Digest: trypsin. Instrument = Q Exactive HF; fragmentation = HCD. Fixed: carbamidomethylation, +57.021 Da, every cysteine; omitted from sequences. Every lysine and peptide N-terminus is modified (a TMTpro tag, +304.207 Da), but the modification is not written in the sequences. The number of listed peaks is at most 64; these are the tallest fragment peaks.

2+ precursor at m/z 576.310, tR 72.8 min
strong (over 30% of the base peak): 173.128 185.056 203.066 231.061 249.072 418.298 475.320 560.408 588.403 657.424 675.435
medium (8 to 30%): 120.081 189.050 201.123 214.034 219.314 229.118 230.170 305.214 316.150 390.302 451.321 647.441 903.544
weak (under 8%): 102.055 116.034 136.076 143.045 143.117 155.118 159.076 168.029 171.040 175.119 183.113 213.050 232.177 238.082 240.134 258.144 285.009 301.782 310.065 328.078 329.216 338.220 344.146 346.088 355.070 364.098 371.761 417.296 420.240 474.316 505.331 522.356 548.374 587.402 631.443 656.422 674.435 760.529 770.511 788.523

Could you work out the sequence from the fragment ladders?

In neutral form, the 2+ precursor at m/z 576.310 has a mass of 1150.605 Da.

We read the b series from the N-terminus, starting from a proton (1.007):
b1 418.298: +417.291 = L/I with the terminal +304.21
b2 475.320: +57.022 = G
b3 588.403: +113.083 = L/I
b4 675.435: +87.032 = S
b5 788.523: +113.088 = L/I
b6 903.544: +115.021 = D
Delta mass, final b ion to full peptide (MH+ minus water): 230.06 = possibly D + D

Reading, N- to C-terminus: LGLSLD[230.06 Da] (unresolved stretches are given as masses). Each L may be isoleucine.

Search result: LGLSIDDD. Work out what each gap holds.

- DD: calculated 230.054, observed 230.06
Calculated mass 1150.604 Da; observed 1150.605 Da.

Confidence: 99%
Marked peaks:
- 116.034: y1-H2O
- 173.128: int. LS-CO
- 183.113: int. LS-H2O
- 201.123: int. LS
- 229.118: int. ID
- 231.061: y2-H2O
- 240.134: int. GLS-H2O
- 249.072: y2
- 258.144: int. GLS
- 305.214: intact tag
- 316.150: int. SID
- 344.146: int. IDD
- 346.088: y3-H2O
- 364.098: y3
- 390.302: a1
- 418.298: b1
- 475.320: b2
- 560.408: a3
- 588.403: b3
- 647.441: a4
- 657.424: b4-H2O
- 675.435: b4
- 760.529: a5
- 770.511: b5-H2O
- 788.523: b5
- 903.544: b6